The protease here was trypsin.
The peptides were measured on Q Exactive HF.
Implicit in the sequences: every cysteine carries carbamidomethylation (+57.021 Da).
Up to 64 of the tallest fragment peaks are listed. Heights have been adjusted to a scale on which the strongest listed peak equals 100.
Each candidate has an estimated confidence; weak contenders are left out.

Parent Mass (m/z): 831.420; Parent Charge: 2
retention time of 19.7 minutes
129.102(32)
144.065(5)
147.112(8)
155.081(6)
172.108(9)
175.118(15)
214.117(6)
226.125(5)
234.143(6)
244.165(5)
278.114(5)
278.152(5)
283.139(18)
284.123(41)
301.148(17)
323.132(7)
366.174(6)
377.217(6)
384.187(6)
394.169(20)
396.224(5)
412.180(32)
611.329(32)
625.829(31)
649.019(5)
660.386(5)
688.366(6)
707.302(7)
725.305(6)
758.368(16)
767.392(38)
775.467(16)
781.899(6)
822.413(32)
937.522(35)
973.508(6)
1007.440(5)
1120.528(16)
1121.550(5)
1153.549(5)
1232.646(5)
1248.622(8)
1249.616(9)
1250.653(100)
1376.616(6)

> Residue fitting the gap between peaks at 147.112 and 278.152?
Subtraction gives 131.040, which matches the residue mass of methionine (M) (131.040).

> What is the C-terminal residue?
Residue: lysine (K).

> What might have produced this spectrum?
#1 AGPGEPSEPTKPHVMK (99%)

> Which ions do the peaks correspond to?
129.102 y1-H2O; 147.112 y1; 155.081 int GP; 278.152 y2; 283.139 b4; 284.123 int PGE; 377.217 y3; 384.187 a5; 394.169 b5-H2O; 412.180 b5; 611.329 y5; 625.829 y11(2+); 707.302 b8-H2O; 725.305 b8; 758.368 b15(2+); 767.392 y14(2+); 822.413 parent-H2O(2+); 937.522 y8; 1232.646 y11-H2O; 1250.653 y11

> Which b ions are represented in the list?
b4, b5, b8 and b15.

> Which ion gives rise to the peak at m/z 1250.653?
m/z: 1250.653 | Ion: y11 | Description: the last 11 residues (PSEPTKPHVMK), charge 1+

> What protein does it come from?
non-specific serine/threonine protein kinase (A0A7M7T6N7), residues 3636 to 3651 (not unique: other genes encoding it, 9).